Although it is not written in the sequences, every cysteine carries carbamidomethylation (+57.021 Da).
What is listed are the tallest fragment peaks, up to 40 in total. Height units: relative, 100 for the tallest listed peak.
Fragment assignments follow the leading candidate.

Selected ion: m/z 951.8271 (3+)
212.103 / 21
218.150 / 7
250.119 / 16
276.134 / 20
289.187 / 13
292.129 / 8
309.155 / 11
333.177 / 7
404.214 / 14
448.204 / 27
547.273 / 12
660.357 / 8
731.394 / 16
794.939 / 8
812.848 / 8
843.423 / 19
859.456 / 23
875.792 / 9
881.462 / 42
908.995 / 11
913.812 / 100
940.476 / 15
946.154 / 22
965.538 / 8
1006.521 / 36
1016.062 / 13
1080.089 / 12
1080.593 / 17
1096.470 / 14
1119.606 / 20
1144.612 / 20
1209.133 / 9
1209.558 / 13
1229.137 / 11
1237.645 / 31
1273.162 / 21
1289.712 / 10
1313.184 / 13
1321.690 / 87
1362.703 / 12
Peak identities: 218.15 [y2 +AK]; 289.19 [y3 +A]; 404.21 [y4 +D]; 843.42 [y9]; 1362.70 [y13]; 794.94 [y15++ +LI]; 859.46 [y16++ +E]; 909.00 [y17++ +V]; 965.54 [y18++ +L]; 1016.06 [y19++ +T]; 1080.09 [y20++ +Q]; 1144.61 [y21++ +E]; 1209.13 [y22++ +E]; 1237.65 [y23++ +G]; 1273.16 [y24++ +A]; 1321.69 [y25++ +P]; 881.46 [y25+++]; 913.81 [y26+++ +P]; 212.10 [b2 +NP]; 309.16 [b3 +P]; 1229.14 [y23-NH3++]; 1313.18 [y25-NH3++]; 292.13 [b3-NH3]; 946.15 [precursor-NH3+++]; 1080.59 [y20++ isotope]
Candidates:
#1 NPPAGEEQTLVELITYRVPAGVDDAAK [99%]
PTMs: none
Molecular formula: C125H201N33O43
Theoretical neutral mass: 2852.4556 Da
Share of listed intensity explained: 70%
Bond coverage: 17 of 26
Taxon: Cupriavidus necator
Stretches of unproven order: T15-V18, P19-D23, A26-K27

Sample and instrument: Organism: Cupriavidus necator H16. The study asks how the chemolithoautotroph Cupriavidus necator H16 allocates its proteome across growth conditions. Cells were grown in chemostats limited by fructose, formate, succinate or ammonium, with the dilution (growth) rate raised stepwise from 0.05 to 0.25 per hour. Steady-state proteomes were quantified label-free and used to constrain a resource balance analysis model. Bead-beating lysis in urea/TEAB, DTT reduction, chloroacetamide alkylation, Lys-C and trypsin digestion, SPE cleanup; nanoLC C18 (50 cm) 90 min gradient on Q Exactive HF, data-dependent top-8 acquisition, label-free. Recorded for this sample: strain: H16 (DSM 428); genome: GCA_000009285.2; material: whole cells; setting: chemostat steady state; medium: minimal medium, ammonium limitation (fructose carbon source); dilution rate: 0.25 per hour. Digestion of the proteins employed trypsin. Fragmentation was carried out by HCD, with Q Exactive HF as the instrument.